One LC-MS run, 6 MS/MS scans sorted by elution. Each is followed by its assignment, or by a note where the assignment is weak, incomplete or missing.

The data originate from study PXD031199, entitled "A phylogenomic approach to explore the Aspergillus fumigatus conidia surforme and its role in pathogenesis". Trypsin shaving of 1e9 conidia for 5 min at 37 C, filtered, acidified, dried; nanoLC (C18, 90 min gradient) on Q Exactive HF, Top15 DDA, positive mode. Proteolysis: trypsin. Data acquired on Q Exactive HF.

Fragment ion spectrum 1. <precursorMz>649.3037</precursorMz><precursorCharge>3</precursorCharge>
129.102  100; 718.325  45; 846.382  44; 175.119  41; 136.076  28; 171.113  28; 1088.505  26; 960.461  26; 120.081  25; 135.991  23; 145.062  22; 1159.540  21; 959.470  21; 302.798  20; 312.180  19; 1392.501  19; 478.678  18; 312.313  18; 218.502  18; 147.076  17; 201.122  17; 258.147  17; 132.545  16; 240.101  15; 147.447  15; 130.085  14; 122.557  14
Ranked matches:
- IGSGSEGAQAELQNEYHR 0.99
Modified residues: none | Error: -1.7 ppm | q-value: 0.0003
Ions assigned:
* 718.33 = y5
* 846.38 = y6
* 175.12 = y1
* 136.08 = immonium Y
* 171.11 = b2
* 1088.51 = y8
* 145.06 = GS internal
* 1159.54 = y9
* 959.47 = y7
* 312.18 = y2
* 258.15 = b3

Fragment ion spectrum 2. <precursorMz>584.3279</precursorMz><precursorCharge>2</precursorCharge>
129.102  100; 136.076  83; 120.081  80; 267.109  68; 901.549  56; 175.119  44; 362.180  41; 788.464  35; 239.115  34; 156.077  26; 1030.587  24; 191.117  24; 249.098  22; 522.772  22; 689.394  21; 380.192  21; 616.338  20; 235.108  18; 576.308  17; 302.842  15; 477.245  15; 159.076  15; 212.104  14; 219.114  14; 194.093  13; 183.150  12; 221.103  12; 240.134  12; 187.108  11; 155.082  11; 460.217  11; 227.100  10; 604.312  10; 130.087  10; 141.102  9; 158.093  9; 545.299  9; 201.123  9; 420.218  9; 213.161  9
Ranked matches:
- HEIVLVGGSTR 0.99
Modified residues: none | Error: +0.4 ppm | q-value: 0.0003
Ions assigned:
* 267.11 = b2
* 901.55 = y9
* 175.12 = y1
* 362.18 = b3-H2O
* 788.46 = y8
* 239.12 = a2
* 1030.59 = y10
* 249.10 = b2-H2O
* 689.39 = y7
* 380.19 = b3
* 576.31 = y6
* 477.25 = y5
* 460.22 = y5-NH3
* 158.09 = y1-NH3
* 420.22 = y4
* 213.16 = IV internal

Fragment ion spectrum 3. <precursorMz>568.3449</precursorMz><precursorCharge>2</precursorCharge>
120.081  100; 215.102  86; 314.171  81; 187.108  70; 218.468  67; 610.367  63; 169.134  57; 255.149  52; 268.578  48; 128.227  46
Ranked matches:
- DVVVIPAGIPR 0.75
- other 0.25
Ions assigned:
* 215.10 = b2
* 314.17 = b3
* 187.11 = a2
* 610.37 = y6
* 255.15 = y2-NH3

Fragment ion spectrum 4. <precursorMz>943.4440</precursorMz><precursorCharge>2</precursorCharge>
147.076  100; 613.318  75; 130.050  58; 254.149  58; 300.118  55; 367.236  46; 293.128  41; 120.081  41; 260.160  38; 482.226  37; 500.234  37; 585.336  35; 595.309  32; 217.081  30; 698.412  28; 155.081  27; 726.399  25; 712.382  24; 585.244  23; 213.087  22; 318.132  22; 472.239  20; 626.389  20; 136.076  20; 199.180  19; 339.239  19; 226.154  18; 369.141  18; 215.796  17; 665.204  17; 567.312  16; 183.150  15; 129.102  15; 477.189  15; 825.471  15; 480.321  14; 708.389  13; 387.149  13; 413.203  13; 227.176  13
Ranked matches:
- SETFSTYSDNQPGVLIQ 0.70
- other 0.30
Ions assigned:
* 147.08 = y1
* 130.05 = y1-NH3
* 254.15 = PGV internal
* 300.12 = b3-H2O
* 367.24 = PGVL internal
* 120.08 = immonium F
* 260.16 = y2
* 217.08 = b2
* 318.13 = b3
* 626.39 = y6
* 136.08 = immonium Y
* 480.32 = PGVLI internal

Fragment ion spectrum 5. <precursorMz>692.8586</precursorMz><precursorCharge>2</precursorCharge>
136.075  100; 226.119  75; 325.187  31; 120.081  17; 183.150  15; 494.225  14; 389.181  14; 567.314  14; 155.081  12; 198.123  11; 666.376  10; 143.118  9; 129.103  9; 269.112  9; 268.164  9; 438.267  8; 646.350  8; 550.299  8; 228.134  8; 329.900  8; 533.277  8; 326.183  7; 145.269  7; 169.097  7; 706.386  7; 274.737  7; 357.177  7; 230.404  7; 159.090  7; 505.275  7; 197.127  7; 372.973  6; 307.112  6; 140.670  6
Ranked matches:
- GPAPLNLEVPQYS 0.70
- other 0.30
Ions assigned:
* 136.08 = immonium Y
* 226.12 = b3
* 325.19 = PLN internal
* 494.23 = y4
* 389.18 = PQY internal
* 567.31 = PLNLE internal
* 155.08 = b2
* 198.12 = a3
* 269.11 = y2
* 646.35 = b7-NH3
* 550.30 = b6
* 228.13 = LN internal
* 533.28 = b6-NH3
* 169.10 = PA internal
* 357.18 = NLE internal
* 197.13 = VP internal

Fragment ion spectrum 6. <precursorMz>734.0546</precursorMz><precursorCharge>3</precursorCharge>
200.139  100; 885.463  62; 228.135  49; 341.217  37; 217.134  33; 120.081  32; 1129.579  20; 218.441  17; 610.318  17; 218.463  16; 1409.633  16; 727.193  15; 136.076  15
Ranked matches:
- NILIATGSEATPFPGLNIDEK 0.60
- other 0.40
Ions assigned:
* 200.14 = a2
* 885.46 = y8
* 228.14 = b2
* 341.22 = b3
* 120.08 = immonium F
* 1129.58 = y10
* 610.32 = PGLNID internal